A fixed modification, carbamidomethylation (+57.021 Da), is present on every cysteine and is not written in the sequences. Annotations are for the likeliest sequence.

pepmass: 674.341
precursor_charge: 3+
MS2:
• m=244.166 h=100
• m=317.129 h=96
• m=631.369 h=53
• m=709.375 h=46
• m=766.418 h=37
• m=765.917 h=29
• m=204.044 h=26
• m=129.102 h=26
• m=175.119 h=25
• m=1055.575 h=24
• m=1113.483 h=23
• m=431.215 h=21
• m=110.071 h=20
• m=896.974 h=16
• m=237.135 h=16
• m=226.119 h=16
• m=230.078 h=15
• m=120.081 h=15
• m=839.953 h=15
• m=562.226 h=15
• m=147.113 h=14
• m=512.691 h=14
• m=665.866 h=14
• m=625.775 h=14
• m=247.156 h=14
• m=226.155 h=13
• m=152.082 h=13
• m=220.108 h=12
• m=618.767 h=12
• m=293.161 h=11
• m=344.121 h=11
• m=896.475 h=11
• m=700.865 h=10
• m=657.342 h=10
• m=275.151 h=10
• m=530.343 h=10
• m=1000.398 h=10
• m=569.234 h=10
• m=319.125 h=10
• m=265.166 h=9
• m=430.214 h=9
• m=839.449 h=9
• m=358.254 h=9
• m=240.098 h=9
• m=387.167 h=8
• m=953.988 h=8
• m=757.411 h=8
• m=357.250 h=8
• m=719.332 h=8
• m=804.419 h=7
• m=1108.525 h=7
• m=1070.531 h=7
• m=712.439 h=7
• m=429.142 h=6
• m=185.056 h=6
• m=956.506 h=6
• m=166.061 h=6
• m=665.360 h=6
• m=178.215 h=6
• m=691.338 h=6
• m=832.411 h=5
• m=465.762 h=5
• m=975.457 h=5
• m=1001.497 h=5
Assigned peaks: y12++ at 709.375; y13++ iso1 at 766.418; y13++ at 765.917; y1 at 175.119; y15++ iso1 at 896.974; b2 at 230.078; imm(F) at 120.081; y14++ iso1 at 839.953; b3 at 344.121; y15++ at 896.475; y12-NH3++ at 700.865; y4 at 530.343; y14++ at 839.449; y16++ at 953.988; y7++ at 465.762
Leading candidate: NN[Deamidated]NFLGTISEREDLNKR, probability 0.80 / N[Deamidated]NNFLGTISEREDLNKR, probability 0.15
These differ only in where the modification sits.
Observed mass: 2020.001 Da

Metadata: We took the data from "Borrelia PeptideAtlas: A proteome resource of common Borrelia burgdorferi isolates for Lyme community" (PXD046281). The analysed material came from Borreliella burgdorferi. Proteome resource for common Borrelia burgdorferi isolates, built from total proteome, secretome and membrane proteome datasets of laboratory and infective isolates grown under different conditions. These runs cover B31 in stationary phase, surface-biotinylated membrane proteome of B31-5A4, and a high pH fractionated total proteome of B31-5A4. Sample details: run type: fraction series; strain: B31-5A4; extract: total proteome, high pH reversed-phase fractionation; fraction: fraction 14.